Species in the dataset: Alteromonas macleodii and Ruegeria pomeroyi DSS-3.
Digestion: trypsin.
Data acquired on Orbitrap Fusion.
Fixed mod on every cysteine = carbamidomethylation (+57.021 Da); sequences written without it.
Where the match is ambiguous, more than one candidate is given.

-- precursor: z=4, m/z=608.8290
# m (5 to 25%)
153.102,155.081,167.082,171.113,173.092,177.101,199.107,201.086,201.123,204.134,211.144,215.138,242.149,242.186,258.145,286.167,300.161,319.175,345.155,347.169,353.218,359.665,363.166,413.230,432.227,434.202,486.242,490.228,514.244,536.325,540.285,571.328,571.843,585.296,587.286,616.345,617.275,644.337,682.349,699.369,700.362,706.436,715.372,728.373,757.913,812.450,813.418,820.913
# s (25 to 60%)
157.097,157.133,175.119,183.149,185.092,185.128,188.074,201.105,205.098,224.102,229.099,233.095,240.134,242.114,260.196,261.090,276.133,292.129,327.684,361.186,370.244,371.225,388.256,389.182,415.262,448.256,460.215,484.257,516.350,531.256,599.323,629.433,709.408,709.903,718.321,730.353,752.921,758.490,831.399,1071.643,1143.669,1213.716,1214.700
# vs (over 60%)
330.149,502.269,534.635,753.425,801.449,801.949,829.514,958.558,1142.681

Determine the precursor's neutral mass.
2431.287 Da, found by subtracting 1.00728 from the m/z and multiplying the difference by 4.

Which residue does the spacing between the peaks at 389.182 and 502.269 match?
It works out to 113.087, which fits leucine or isoleucine (L/I) (residue mass 113.084).

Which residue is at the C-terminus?
Residue: lysine (K).

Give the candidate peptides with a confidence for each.
MEKIPMTPSGFAALEAELKQLK
Confidence: 0.99
Close rivals: none in contention

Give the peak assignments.
y8 = 958.558; y7 = 829.514; b4 = 502.269; y15++ iso1 = 801.949; y15++ = 801.449; y15+++ = 534.635; y14++ iso1 = 753.425; PMT internal = 330.149; y10 = 1142.681; y9 = 1071.643; b3 = 389.182; PSGFAA internal = 531.256; a3 = 361.186; y14++ = 752.921; a2 = 233.095; y4 = 516.350; AL-CO internal = 157.133; y3-NH3 = 371.225; AL internal = 185.128; y5 = 629.433; y13++ iso1 = 709.903; y13++ = 709.408; PS internal = 185.092; y3 = 388.256; b2 = 261.090; PS-CO internal = 157.097; PSG internal = 242.114; EK-H2O internal = 240.134; y11 = 1213.716; SGF internal = 292.129; y3-H2O = 370.244; PSG-H2O internal = 224.102; PM internal = 229.099; y7++ = 415.262; GF internal = 205.098; b5 = 599.323; GFA internal = 276.133; b4-H2O = 484.257; IP-CO internal = 183.149; PM-CO internal = 201.105; y2 = 260.196; y2-H2O = 242.186; EA internal = 201.086; TP internal = 199.107; EA-CO internal = 173.092; y10++ = 571.843; IP internal = 211.144; b19+++ = 682.349; a5 = 571.328; GFAA internal = 347.169; b5++ = 300.161; SGFA internal = 363.166; EK internal = 258.145; PS-H2O internal = 167.082; y9++ = 536.325; GF-CO internal = 177.101; QL internal = 242.149; TP-CO internal = 171.113

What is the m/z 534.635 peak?
m/z 534.635 is y15+++: the last 15 residues (PSGFAALEAELKQLK), charge 3+.

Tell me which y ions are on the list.
y2, y3, y4, y5, y7, y8, y9, y10, y11, y13, y14 and y15.

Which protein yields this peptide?
Transcription elongation factor GreA (greA, Q5LXA4, Ruegeria pomeroyi), residues 1 to 22.

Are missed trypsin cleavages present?
2, after K3 and K19.